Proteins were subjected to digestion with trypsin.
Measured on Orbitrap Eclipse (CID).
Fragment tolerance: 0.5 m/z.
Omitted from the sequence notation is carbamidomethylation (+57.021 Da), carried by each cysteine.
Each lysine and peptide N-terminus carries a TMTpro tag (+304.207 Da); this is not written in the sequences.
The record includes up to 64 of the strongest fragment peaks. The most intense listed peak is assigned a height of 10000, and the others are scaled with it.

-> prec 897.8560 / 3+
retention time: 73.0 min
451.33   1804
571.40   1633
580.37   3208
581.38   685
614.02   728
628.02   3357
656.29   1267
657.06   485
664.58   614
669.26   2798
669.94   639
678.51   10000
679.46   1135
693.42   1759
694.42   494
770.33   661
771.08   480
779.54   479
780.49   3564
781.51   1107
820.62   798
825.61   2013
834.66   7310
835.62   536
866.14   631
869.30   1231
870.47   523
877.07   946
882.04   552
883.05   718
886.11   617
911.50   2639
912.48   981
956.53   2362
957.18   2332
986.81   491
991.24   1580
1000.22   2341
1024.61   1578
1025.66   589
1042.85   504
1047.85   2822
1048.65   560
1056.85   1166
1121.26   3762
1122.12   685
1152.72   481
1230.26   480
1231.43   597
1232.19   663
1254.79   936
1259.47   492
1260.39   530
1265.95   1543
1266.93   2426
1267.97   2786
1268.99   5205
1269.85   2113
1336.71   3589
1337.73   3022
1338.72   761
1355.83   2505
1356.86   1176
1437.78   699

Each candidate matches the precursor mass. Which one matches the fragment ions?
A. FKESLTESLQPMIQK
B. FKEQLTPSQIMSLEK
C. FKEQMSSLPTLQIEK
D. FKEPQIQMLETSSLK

The answer is B.

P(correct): 0.99
Annotation:
m/z 451.33: y1+
m/z 571.40: b4++
m/z 580.37: y2+
m/z 581.38: y2+ isotope
m/z 628.02: b5++
m/z 669.26: y9++
m/z 678.51: b6++
m/z 693.42: y3+
m/z 694.42: y3+ isotope
m/z 780.49: y4+
m/z 781.51: y4+ isotope
m/z 825.61: b9-H2O++
m/z 834.66: b9++
m/z 882.04: b10-H2O++
m/z 911.50: y5+
m/z 912.48: y5+ isotope
m/z 956.53: b11++
m/z 991.24: b12-H2O++
m/z 1000.22: b12++
m/z 1024.61: y6+
m/z 1025.66: y6+ isotope
m/z 1047.85: b13-H2O++
m/z 1056.85: b13++
m/z 1121.26: b14++
m/z 1152.72: y7+
m/z 1254.79: b5+
m/z 1336.71: y9+
m/z 1337.73: y9+ isotope
m/z 1355.83: b6+
m/z 1356.86: b6+ isotope
m/z 1437.78: y10+